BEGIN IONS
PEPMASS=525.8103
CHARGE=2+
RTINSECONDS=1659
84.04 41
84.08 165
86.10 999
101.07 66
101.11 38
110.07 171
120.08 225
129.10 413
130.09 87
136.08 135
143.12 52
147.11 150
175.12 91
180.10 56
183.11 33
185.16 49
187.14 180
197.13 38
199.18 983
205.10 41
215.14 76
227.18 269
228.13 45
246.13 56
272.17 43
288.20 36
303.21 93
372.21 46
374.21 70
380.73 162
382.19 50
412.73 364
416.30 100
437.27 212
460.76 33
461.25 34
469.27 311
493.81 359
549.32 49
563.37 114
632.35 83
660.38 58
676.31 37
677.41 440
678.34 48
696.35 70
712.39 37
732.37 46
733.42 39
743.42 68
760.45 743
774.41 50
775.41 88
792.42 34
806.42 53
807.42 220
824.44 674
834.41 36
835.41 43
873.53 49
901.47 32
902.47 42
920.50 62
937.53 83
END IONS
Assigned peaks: {"y1 +K": 147.11, "y2 +R": 303.21, "y3 +I": 416.30, "y4 +F": 563.37, "y5 +N": 677.41, "y6 +M(+15.99)": 824.44, "y6²⁺": 412.73, "y7 +I": 937.53, "y7²⁺": 469.27, "b2 +LI": 227.18, "b3 +M(+15.99)": 374.21, "y1-H2O": 129.10, "y1-NH3": 130.09, "y5-NH3": 660.38, "y6-CH4SO": 760.45, "y6-NH3": 807.42, "y6-CH4SO²⁺": 380.73, "y7-CH4SO": 873.53, "y7-NH3": 920.50, "y7-CH4SO²⁺": 437.27, "y7-NH3²⁺": 460.76, "a2": 199.18, "p-CH4SO²⁺": 493.81, "imm K-NH3": 84.08, "imm L/I": 86.10, "imm K": 101.11, "imm F": 120.08, "y7-NH3²⁺ M+1": 461.25}
Call: LIM(+15.99)NFIRK
Probability: 0.99
Cleavages seen: 7 of 7; Source protein: DNA-directed RNA polymerase subunit beta (rpoB, A0A2D3LHQ5); Precursor neutral mass: 1049.606 Da; Order not shown by the fragments: none

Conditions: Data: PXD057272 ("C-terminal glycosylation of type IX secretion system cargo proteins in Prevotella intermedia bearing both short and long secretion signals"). Organism of origin: Prevotella intermedia ATCC 25611 = DSM 20706. The sample: strain: ATCC 25611; medium: brain-heart infusion and tryptic soy broth with hemin, vitamin K and cysteine; time: 24 h growth. Enzymatic digestion was performed using trypsin. The peptides were measured on Orbitrap Fusion Lumos.